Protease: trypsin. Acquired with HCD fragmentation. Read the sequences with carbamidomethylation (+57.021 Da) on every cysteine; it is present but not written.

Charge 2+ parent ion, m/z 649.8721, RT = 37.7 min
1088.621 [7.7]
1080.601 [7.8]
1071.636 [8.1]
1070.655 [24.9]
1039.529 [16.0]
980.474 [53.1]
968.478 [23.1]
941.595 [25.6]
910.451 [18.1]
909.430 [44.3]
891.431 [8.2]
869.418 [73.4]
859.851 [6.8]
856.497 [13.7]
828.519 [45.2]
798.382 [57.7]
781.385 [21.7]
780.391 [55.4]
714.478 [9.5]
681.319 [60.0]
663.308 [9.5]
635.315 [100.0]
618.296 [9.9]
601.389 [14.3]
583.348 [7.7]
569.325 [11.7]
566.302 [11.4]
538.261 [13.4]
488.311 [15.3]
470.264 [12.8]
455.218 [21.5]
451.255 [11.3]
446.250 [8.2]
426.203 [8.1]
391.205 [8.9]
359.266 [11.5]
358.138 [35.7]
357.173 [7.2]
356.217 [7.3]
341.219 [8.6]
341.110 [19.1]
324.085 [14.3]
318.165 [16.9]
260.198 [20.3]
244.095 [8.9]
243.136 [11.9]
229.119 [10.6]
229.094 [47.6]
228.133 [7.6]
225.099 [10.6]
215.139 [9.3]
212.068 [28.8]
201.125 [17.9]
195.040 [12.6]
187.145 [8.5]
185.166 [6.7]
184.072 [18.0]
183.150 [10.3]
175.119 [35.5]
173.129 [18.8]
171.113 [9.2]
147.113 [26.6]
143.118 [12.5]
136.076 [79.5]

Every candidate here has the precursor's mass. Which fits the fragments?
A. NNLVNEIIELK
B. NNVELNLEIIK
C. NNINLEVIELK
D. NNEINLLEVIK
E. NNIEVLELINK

NNEINLLEVIK, listed as D.

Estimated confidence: 0.99
Peak assignments:
y_1	147.113
b_2-NH3	212.068
b_2	229.094
y_2	260.198
b_3-NH3	341.110
int(INL)	341.219
int(LLE)	356.217
b_3	358.138
y_3	359.266
int(EINL)	470.264
y_4	488.311
y_5	601.389
b_6-NH3	681.319
y_6	714.478
y_7	828.519
y_8	941.595
b_9	1039.529
y_9	1070.655
Probable co-eluting peptide: HSLIDDVEAVAYPSFER (3+, m/z 649.99): y_1 175.119, b_2 225.099, y_4 538.261, y_5 635.315, b_7 780.391, y_6 798.382, y_7 869.418, b_8 909.430, b_9 980.474